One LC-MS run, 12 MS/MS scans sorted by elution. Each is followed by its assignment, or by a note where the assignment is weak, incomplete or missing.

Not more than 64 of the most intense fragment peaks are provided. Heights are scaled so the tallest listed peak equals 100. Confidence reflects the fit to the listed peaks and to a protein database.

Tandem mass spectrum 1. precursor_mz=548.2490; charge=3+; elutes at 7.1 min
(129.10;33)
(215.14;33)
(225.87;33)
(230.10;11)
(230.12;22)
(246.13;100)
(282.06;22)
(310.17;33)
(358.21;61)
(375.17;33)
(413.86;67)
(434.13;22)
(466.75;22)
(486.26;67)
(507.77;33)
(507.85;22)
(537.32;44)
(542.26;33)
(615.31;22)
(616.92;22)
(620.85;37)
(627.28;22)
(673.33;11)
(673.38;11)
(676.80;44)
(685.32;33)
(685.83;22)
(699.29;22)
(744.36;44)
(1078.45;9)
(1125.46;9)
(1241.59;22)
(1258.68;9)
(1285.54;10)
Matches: {"C[+57.0215]LQC[+57.0215]HTVEEGAPNK": "90%"}
Chemical formula: C66H107N21O24S2 | Precursor mass error: +0.8 ppm | Share of listed intensity explained: 44% | Backbone bonds with an ion: 7 of 13 | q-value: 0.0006 | Order not shown by the fragments: C1-L2, C4-H5, T6-V7, G10-A11, P12-K14
What each peak is: 358.21 [y3] | 486.26 [y5] | 615.31 [y6] | 744.36 [y7] | 1241.59 [y11] | 685.32 [y12^2+] | 699.29 [b5] | 1285.54 [b11] | 129.10 [y1-H2O] | 676.80 [y12-NH3^2+] | 246.13 [a2]

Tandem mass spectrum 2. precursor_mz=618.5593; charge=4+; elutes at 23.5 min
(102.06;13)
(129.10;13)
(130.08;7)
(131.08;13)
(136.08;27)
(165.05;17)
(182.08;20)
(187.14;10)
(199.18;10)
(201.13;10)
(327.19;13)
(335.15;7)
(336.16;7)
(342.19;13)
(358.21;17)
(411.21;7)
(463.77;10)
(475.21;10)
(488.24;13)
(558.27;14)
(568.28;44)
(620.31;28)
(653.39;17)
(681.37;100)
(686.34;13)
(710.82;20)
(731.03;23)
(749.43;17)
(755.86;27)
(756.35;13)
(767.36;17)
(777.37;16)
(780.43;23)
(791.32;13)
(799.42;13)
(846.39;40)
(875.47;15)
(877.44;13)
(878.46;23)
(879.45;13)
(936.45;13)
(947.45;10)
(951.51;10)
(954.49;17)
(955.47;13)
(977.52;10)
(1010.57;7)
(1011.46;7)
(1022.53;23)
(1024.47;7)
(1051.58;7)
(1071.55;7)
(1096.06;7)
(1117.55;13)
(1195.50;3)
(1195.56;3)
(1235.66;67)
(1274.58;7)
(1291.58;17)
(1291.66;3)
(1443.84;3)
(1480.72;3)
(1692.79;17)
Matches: {"ANRPELVSALESSAVRHDEEVY": "90%"}
Chemical formula: C105H167N31O38 | Precursor mass error: -0.3 ppm | Share of listed intensity explained: 37% | Backbone bonds with an ion: 10 of 21 | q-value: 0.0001 | Order not shown by the fragments: A1-R3, P4-E5, S8-A9, S12-R16, H17-E20
What each peak is: 182.08 [y1] | 791.32 [y6] | 1291.58 [y11] | 710.82 [y12^2+] | 767.36 [y13^2+] | 846.39 [y15^2+] | 342.19 [b3] | 568.28 [b5] | 681.37 [b6] | 780.43 [b7] | 1051.58 [b10] | 1096.06 [b20^2+] | 731.03 [b20^3+] | 1274.58 [y11-NH3] | 136.08 [imm. Y]

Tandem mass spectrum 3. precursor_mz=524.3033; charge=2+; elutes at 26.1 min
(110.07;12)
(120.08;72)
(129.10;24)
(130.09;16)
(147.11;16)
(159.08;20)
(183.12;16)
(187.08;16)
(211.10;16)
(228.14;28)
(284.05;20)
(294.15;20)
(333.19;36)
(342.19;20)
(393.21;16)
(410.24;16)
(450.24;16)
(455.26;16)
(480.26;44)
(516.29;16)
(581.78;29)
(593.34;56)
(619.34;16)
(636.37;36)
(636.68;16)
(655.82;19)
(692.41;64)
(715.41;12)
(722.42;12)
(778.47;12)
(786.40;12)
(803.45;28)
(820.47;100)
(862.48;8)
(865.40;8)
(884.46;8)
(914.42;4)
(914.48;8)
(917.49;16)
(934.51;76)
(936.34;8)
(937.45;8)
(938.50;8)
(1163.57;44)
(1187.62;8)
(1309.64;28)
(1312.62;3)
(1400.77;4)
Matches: {"LNQVLFWK": "99%"}
Chemical formula: C52H78N12O11 | Precursor mass error: +0.7 ppm | Share of listed intensity explained: 53% | Backbone bonds with an ion: 6 of 7 | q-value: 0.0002 | Order not shown by the fragments: W7-K8
What each peak is: 333.19 [y2] | 480.26 [y3] | 593.34 [y4] | 692.41 [y5] | 820.47 [y6] | 934.51 [y7] | 228.14 [b2] | 455.26 [b4] | 715.41 [b6] | 130.09 [y1-NH3] | 803.45 [y6-NH3] | 917.49 [y7-NH3] | 211.10 [b2-NH3] | 884.46 [b7-NH3] | 120.08 [imm. F]

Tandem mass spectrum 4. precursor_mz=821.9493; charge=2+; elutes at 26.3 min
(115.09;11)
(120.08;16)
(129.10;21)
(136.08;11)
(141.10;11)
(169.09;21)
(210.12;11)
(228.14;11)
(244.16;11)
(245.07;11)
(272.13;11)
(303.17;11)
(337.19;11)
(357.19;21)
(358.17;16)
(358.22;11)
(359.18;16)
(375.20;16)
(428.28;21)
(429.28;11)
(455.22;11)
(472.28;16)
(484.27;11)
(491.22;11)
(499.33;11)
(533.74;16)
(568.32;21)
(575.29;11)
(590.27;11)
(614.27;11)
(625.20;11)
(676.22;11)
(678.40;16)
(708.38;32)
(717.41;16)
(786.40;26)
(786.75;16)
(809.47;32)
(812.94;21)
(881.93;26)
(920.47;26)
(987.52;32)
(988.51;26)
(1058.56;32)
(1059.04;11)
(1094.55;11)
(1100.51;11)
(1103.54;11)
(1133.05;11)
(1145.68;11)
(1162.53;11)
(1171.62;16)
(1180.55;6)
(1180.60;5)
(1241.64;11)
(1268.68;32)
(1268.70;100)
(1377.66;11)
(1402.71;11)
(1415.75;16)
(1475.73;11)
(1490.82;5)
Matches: {"QVFPLAGNADLTIQR": "90%"}
Chemical formula: C73H119N21O22 | Precursor mass error: +0.1 ppm | Share of listed intensity explained: 36% | Backbone bonds with an ion: 5 of 14 | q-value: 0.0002 | Order not shown by the fragments: Q1-V2, G7-R15
What each peak is: 987.52 [y9] | 1058.56 [y10] | 1171.62 [y11] | 1268.70 [y12] | 1415.75 [y13] | 708.38 [y13^2+] | 228.14 [b2] | 375.20 [b3] | 210.12 [b2-H2O] | 357.19 [b3-H2O] | 358.17 [b3-NH3] | 455.22 [b4-NH3] | 568.32 [b5-NH3] | 812.94 [parent-H2O^2+] | 120.08 [imm. F]

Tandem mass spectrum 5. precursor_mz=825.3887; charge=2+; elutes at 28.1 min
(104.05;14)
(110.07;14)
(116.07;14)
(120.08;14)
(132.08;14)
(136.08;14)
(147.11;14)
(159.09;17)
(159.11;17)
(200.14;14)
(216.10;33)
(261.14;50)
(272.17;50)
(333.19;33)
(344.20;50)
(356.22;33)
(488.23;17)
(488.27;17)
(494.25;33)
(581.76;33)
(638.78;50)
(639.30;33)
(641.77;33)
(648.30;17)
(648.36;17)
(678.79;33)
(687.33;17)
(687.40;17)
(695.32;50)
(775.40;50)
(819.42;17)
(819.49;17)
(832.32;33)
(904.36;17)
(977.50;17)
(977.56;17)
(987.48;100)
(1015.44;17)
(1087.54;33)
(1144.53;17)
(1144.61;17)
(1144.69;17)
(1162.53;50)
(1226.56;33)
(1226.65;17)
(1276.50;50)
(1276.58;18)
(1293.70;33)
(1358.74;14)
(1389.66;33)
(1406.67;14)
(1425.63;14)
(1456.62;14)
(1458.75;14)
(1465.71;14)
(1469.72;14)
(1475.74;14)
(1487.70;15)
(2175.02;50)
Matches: {"SPPKESEEMFNILE": "90%"}
Chemical formula: C72H112N16O26S | Precursor mass error: -1.6 ppm | Share of listed intensity explained: 21% | Backbone bonds with an ion: 5 of 13 | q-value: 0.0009 | Order not shown by the fragments: S1-P2, P3-M9, L13-E14
What each peak is: 261.14 [y2] | 488.27 [y4] | 1465.71 [y12] | 1015.44 [b9] | 581.76 [b10^2+] | 1276.58 [b11] | 638.78 [b11^2+] | 1389.66 [b12] | 695.32 [b12^2+] | 356.22 [y3-H2O] | 120.08 [imm. F]

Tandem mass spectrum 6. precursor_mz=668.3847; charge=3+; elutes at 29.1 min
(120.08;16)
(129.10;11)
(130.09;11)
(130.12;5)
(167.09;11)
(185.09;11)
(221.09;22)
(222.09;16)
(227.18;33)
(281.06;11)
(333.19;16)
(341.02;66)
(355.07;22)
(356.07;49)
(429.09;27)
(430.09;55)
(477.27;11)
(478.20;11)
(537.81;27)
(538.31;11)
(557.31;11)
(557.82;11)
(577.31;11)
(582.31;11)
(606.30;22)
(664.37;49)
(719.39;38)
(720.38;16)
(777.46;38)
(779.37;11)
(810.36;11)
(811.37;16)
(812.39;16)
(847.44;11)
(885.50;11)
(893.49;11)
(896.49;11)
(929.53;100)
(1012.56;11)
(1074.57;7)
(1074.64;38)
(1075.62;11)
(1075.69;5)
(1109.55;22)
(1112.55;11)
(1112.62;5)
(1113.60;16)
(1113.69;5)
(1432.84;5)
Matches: {"KSTSTTLPIPSILSSTTLR": "90%"}
Chemical formula: C87H155N23O30 | Precursor mass error: +0.6 ppm | Share of listed intensity explained: 32% | Backbone bonds with an ion: 5 of 18 | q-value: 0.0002 | Order not shown by the fragments: K1-T6, P8-I9, P10-S11, S14-R19
What each peak is: 664.37 [y6] | 1074.64 [y10] | 537.81 [y10^2+] | 606.30 [b6] | 719.39 [b7] | 929.53 [b9] | 1113.60 [b11] | 557.31 [b11^2+] | 885.50 [y17-H2O^2+]

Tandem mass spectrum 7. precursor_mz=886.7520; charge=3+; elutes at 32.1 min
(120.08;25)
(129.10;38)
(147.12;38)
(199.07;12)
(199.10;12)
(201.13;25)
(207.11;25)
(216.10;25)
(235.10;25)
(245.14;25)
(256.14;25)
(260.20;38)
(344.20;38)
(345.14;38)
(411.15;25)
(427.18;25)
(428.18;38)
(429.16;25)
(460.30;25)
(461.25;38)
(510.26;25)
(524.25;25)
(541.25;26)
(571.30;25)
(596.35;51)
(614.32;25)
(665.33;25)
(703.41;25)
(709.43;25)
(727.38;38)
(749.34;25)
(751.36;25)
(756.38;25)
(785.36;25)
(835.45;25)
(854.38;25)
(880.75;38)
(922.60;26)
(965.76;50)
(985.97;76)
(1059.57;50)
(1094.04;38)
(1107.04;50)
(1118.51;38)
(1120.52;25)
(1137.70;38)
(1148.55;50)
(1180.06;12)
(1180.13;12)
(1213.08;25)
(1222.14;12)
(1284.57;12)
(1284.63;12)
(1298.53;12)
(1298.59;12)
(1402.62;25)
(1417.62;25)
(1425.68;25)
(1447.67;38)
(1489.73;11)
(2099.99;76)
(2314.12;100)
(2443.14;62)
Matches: {"TNETIEC[+57.0215]DLESYRTEELDSLLK": "90%"}
Chemical formula: C111H180N28O45S | Precursor mass error: -1.4 ppm | Share of listed intensity explained: 40% | Backbone bonds with an ion: 8 of 21 | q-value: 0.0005 | Order not shown by the fragments: T1-N2, C7-E10, S11-L20
What each peak is: 147.12 [y1] | 260.20 [y2] | 727.38 [y12^2+] | 985.97 [y16^2+] | 2099.99 [y17] | 1107.04 [y18^2+] | 2314.12 [y19] | 2443.14 [y20] | 216.10 [b2] | 345.14 [b3] | 129.10 [y1-H2O] | 1148.55 [y19-H2O^2+] | 1213.08 [y20-H2O^2+] | 199.07 [b2-NH3] | 428.18 [b4-H2O] | 429.16 [b4-NH3] | 541.25 [b5-H2O] | 880.75 [parent-H2O^3+]

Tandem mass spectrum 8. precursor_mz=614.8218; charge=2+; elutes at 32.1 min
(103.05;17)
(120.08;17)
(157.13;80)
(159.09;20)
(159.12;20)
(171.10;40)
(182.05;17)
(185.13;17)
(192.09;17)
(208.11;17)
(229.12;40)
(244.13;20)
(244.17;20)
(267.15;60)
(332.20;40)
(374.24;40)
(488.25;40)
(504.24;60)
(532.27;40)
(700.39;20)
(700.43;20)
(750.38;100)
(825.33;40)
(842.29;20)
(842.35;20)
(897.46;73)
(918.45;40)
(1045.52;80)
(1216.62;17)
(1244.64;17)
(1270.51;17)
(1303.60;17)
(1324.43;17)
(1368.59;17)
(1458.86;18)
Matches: {"AIFFFVEEAR": "90%"}
Chemical formula: C60H85N13O15 | Precursor mass error: +0.2 ppm | Share of listed intensity explained: 33% | Backbone bonds with an ion: 4 of 9 | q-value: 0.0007 | Order not shown by the fragments: A1-I2, F5-V6, E7-R10
What each peak is: 504.24 [y4] | 750.38 [y6] | 897.46 [y7] | 185.13 [b2] | 332.20 [b3] | 157.13 [a2] | 120.08 [imm. F]

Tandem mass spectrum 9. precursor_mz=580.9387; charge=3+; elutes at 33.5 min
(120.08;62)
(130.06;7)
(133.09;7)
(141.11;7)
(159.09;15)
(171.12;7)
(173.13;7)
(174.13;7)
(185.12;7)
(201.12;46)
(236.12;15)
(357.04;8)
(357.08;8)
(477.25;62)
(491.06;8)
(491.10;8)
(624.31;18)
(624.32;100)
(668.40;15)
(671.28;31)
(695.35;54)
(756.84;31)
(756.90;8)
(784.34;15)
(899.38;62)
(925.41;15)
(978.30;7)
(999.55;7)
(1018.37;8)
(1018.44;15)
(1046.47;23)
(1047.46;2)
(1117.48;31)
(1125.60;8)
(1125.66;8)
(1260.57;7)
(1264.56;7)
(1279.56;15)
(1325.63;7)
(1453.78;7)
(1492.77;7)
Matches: {"DLPHSFSDFAFGWSK": "90%"}
Chemical formula: C83H109N19O23 | Precursor mass error: -0.1 ppm | Share of listed intensity explained: 60% | Backbone bonds with an ion: 5 of 14 | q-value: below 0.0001 | Order not shown by the fragments: D1-L2, P3-D8, G12-K15
What each peak is: 477.25 [y4] | 624.32 [y5] | 695.35 [y6] | 756.84 [y13^2+] | 899.38 [b8] | 1046.47 [b9] | 1117.48 [b10] | 1264.56 [b11] | 1260.57 [y11-H2O] | 201.12 [a2] | 671.28 [int(PHSFSD)] | 159.09 [imm. W]

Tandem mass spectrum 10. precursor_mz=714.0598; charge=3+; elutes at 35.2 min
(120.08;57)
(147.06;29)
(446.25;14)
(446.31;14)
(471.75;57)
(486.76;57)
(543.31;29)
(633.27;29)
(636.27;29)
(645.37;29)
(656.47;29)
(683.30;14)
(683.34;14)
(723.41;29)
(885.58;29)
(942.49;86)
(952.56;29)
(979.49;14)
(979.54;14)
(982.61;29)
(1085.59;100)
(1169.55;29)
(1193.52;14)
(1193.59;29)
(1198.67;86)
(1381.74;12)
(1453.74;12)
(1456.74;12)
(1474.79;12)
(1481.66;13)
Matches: {"SIREFLPELLPGLDDNALK": "60%"}
What each peak is: 942.49 [y9] | 471.75 [y9^2+] | 486.76 [b8^2+] | 1085.59 [b9] | 543.31 [b9^2+] | 1198.67 [b10] | 120.08 [imm. F]

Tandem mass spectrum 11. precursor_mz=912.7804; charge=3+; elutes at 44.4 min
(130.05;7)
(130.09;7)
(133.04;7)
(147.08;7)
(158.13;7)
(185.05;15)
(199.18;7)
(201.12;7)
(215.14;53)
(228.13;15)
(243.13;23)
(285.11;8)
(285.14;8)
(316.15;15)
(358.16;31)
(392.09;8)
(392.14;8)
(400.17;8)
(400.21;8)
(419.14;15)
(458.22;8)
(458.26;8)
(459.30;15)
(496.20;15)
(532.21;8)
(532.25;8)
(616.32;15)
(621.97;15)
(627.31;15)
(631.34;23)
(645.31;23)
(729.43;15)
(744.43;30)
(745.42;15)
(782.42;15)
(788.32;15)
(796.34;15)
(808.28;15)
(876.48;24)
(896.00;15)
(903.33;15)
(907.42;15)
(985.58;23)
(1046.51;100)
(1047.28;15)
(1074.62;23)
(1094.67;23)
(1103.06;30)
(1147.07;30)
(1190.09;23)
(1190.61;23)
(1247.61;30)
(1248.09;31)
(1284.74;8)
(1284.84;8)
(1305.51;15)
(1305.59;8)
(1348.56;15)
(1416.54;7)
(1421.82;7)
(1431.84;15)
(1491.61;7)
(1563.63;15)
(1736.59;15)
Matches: {"LEDSSLGEDDDEFWIKLIGDALQK": "90%"}
Chemical formula: C121H186N28O44 | Precursor mass error: +0.6 ppm | Share of listed intensity explained: 43% | Backbone bonds with an ion: 9 of 23 | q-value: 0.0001 | Order not shown by the fragments: L1-E2, G7-E12, W14-L17, G19-D20, A21-K24
What each peak is: 459.30 [y4] | 631.34 [y6] | 744.43 [y7] | 1284.74 [y11] | 1431.84 [y12] | 1046.51 [y18^2+] | 1103.06 [y19^2+] | 1190.09 [y21^2+] | 1247.61 [y22^2+] | 243.13 [b2] | 358.16 [b3] | 645.31 [b6] | 1305.51 [b12] | 130.09 [y1-NH3] | 627.31 [b6-H2O] | 215.14 [a2] | 419.14 [int(EDSS)]

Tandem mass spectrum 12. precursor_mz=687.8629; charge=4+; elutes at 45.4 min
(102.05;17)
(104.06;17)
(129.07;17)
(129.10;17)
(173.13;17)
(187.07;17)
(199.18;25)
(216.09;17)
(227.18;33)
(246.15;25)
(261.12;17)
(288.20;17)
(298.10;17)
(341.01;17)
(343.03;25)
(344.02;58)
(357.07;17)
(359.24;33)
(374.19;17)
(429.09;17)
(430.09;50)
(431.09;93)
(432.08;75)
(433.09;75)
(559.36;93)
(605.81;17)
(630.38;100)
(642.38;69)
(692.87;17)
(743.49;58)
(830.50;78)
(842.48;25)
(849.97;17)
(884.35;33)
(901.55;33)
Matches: {"LIGSLFTQLMDQEGADQASLASLIAR": "90%"}
Chemical formula: C119H198N32O40S | Precursor mass error: +2.2 ppm | Share of listed intensity explained: 45% | Backbone bonds with an ion: 8 of 25 | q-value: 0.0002 | Order not shown by the fragments: G3-Q17, S22-L23, A25-R26
What each peak is: 246.15 [y2] | 359.24 [y3] | 559.36 [y5] | 630.38 [y6] | 743.49 [y7] | 830.50 [y8] | 901.55 [y9] | 227.18 [b2] | 692.87 [y14-NH3^2+] | 842.48 [b8-H2O] | 199.18 [a2] | 129.07 [int(GA)] | 187.07 [int(EG)] | 102.05 [imm. E]

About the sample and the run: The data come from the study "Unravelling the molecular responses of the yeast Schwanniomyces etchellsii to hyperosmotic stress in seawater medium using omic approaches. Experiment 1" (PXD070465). Recorded for this sample: organism: Schwanniomyces etchellsii; strain: CECT 11406; material: yeast cells. Digestion protease: trypsin. The mass spectrometer was TripleTOF 6600+.